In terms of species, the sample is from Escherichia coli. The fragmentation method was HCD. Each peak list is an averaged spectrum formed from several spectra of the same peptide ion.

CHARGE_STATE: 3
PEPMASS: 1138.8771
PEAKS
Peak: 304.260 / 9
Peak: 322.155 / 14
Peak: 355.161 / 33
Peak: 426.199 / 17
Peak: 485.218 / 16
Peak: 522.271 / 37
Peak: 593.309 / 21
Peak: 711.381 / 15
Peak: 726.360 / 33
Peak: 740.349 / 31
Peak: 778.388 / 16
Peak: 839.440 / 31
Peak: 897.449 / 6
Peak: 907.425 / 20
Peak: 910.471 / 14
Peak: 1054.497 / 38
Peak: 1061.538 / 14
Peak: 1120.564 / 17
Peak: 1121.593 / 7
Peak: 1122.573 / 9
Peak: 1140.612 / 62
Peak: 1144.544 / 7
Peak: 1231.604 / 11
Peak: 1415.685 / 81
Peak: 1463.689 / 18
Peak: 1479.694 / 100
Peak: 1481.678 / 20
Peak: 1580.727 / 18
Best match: GAPNC[+57.0215]LLLADLPFM[+15.9949]AYATPEQAFENAATVM[+15.9949]R (confidence 0.90)
Modified residues: carbamidomethylation on C5, oxidation on M14 and oxidation on M30
Elemental formula: C150H232N38O47S3
Intensity explained: 77%
Bond coverage: 11 of 30
From protein: 3-methyl-2-oxobutanoate hydroxymethyltransferase (panB, P31057)
Taxon: Escherichia coli
Residues the ladder does not order: G1-L7, D10-A17, P19-A22, N25-A26, T28-V29, M30-R31
Labelled peaks: 1479.694 -> y13; 1415.685 -> y13-64; 1054.497 -> y9; 522.271 -> y4; 355.161 -> internal PEQ; 726.360 -> b7; 839.440 -> b8; 740.349 -> y13^2; 593.309 -> y5; 907.425 -> y8; 1580.727 -> y14; 426.199 -> internal PEQA; 778.388 -> y7; 485.218 -> internal PNC[+57.0215]L; 711.381 -> internal PNC[+57.0215]LLL; 1061.538 -> y10-64; 910.471 -> b9; 322.155 -> y2